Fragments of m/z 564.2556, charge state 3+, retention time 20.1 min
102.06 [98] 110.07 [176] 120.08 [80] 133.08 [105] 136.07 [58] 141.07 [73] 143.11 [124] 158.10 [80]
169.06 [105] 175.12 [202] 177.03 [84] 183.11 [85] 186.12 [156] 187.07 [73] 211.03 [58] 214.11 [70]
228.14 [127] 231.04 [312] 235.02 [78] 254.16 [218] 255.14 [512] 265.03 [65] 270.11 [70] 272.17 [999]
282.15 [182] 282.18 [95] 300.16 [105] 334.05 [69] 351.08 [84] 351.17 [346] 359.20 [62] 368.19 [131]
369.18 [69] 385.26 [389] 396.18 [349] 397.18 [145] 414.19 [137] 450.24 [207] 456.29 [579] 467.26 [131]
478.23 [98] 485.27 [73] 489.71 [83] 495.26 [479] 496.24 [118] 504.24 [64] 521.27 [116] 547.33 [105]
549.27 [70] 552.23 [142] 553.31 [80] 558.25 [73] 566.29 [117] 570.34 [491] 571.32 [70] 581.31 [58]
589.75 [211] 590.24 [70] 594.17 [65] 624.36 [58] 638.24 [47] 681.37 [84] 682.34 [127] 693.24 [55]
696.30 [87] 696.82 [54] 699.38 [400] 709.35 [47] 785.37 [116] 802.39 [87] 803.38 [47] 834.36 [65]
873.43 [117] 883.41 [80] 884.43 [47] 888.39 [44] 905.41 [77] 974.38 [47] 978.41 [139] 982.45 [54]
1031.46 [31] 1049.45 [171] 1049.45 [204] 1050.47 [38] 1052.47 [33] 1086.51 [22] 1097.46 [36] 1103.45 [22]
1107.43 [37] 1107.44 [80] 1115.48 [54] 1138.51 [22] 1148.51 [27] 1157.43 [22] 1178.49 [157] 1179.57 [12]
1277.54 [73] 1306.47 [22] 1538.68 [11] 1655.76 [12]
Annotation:
272.17,y2 +PR
385.26,y3 +L
456.29,y4 +A
570.34,y5 +N
699.38,y6 +E
1107.44,y7 +C[+305.0682]
1178.49,y8 +A
589.75,y8^2+
1277.54,y9 +V
696.30,y10^2+ +N
187.07,b2 +EG
414.19,b4 +LN
255.14,y2-NH3
553.31,y5-NH3
681.37,y6-H2O
682.34,y6-NH3
169.06,b2-H2O
282.15,b3-H2O
396.18,b4-H2O
397.18,b4-NH3
495.26,b5-H2O
496.24,b5-NH3
566.29,b6-H2O
974.38,b7-H2O
102.06,a1
558.25,precursor-H2O^3+
282.18,int ALP
Peptide matches:
1. EGLNVAC[+305.0682]ENALPR - 90%
Monoisotopic mass: 1689.7451 Da | Precursor mass error: -0.0 ppm | Explained intensity: 50% | Bond coverage: 10 of 12 | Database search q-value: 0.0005 | Residues the ladder does not order: E1-G2, P12-R13

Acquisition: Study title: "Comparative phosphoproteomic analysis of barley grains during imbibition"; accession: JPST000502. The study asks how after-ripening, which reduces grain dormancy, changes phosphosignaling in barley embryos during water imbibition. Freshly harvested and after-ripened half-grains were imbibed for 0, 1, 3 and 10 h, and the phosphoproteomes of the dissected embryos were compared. Sample conditions: organism: Hordeum vulgare; strain: Golden Promise; material: embryo; extract: phosphopeptide enrichment (HAMMOC, titania). Proteins were proteolysed with trypsin. The experiment used TripleTOF 5600 as its mass spectrometer.